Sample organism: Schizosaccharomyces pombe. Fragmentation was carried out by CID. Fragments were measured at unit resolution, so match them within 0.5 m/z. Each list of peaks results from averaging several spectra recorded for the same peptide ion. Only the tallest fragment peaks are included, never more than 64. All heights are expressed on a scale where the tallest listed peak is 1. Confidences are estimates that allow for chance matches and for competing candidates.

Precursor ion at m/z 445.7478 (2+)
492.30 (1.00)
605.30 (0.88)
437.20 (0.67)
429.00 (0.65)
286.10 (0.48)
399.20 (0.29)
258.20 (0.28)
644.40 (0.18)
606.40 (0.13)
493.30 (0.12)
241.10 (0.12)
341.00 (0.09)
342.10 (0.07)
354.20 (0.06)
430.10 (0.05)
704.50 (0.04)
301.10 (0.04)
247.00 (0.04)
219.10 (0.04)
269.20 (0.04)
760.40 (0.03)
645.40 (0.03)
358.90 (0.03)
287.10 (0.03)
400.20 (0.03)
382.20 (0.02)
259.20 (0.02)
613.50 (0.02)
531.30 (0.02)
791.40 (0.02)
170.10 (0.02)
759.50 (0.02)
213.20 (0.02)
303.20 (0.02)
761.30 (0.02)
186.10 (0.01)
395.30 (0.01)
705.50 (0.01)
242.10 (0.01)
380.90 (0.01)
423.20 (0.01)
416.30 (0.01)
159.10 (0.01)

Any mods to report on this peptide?
No, there is none to report.

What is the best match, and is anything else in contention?
WVIPGYR (0.95)

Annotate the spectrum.
258.20 is a2, 286.10 is b2, 382.20 is b3-NH3, 399.20 is b3, 400.20 is b3 M+1, 437.20 is p-H2O++, 492.30 is y4, 493.30 is y4 M+1, 605.30 is y5, 606.40 is y5 M+1, 704.50 is y6, 705.50 is y6 M+1